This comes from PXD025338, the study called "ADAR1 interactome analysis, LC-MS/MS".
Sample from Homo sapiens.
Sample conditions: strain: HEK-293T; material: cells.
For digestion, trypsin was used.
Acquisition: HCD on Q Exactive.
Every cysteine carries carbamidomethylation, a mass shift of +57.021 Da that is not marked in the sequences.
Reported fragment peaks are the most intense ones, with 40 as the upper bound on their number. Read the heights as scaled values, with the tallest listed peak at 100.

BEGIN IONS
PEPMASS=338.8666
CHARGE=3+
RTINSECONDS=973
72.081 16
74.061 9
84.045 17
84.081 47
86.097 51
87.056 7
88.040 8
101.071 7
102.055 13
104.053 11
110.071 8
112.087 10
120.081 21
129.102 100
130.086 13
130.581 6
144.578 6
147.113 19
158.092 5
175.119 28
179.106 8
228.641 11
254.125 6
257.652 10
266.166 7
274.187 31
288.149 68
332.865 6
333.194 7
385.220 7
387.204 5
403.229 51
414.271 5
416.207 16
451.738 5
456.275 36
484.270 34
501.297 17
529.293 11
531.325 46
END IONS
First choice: RMPVKEVR (very strong, 99%)
Modified residues: none
Chemical formula: C43H79N15O11S
Calculated monoisotopic mass: 1013.5804 Da
Mass error: -2.4 ppm
Matched intensity: 58%
Backbone bonds with an ion: 5 of 7
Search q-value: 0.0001
From protein: GTP-binding protein 1 (GTPBP1, O00178)
Position in protein: 449-456
Species: Homo sapiens
Measured neutral mass: 1013.578 Da
Order not fixed by the main ion series: R1-M2, P3-V4
Annotation:
- Imm-V, 72.081
- Imm-E-H2O, 84.045
- Imm-K-NH3, 84.081
- Imm-E, 102.055
- Imm-M, 104.053
- Imm-R-NH3, 112.087
- b2++, 144.578
- y1-NH3, 158.092
- y1, 175.119
- y4-NH3++, 257.652
- y4++, 266.166
- y2, 274.187
- b2, 288.149
- parent-H2O+++, 332.865
- parent-NH3+++, 333.194
- y3-H2O, 385.220
- y3, 403.229
- a4, 456.275
- b4, 484.270
- y4, 531.325